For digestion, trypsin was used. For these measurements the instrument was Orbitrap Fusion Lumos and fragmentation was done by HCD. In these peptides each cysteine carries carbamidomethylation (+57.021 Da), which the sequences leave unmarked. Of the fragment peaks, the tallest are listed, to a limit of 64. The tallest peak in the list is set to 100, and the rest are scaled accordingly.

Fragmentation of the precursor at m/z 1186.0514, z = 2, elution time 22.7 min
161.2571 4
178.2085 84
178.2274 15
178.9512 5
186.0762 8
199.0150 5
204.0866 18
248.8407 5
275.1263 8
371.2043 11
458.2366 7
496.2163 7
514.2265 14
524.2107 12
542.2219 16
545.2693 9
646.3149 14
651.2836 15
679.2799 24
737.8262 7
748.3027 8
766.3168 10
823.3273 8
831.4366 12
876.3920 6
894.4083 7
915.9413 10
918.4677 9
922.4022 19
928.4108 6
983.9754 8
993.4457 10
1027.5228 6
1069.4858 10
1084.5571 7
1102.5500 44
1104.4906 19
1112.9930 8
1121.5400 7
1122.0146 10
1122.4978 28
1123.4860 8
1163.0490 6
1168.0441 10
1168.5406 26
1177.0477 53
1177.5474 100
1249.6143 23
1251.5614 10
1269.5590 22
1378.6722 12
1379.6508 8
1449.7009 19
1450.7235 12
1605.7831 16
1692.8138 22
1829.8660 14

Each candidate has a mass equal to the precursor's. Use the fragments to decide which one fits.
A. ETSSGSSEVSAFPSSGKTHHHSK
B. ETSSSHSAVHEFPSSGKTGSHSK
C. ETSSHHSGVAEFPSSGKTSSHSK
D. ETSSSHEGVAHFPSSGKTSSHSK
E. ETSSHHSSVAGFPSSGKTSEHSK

The answer is C. The b and y ion matches total 5 for A, 6 for B, 25 for C, 14 for D and 12 for E.

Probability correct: 0.99
Ions assigned: 1177.5474 [p-NH3++], 1177.0477 [p-H2O++], 1102.5500 [y11], 1122.4978 [b11], 679.2799 [b6], 1249.6143 [y12], 1269.5590 [b12], 1692.8138 [y17], 922.4022 [b9], 1449.7009 [y14], 1104.4906 [b11-H2O], 1605.7831 [y16], 542.2219 [b5], 651.2836 [a6], 1829.8660 [y18], 646.3149 [y6], 514.2265 [a5], 831.4366 [y8], 524.2107 [b5-H2O], 1378.6722 [y13], 371.2043 [y3], 993.4457 [b10], 1069.4858 [b21++], 766.3168 [b7], 1251.5614 [b12-H2O], 545.2693 [y5], 918.4677 [y9], 275.1263 [internal HH], 748.3027 [b7-H2O], 823.3273 [b8], 983.9754 [y19++], 1112.9930 [b22++], 458.2366 [y4], 1121.5400 [y22++], 894.4083 [a9], 1084.5571 [y11-H2O]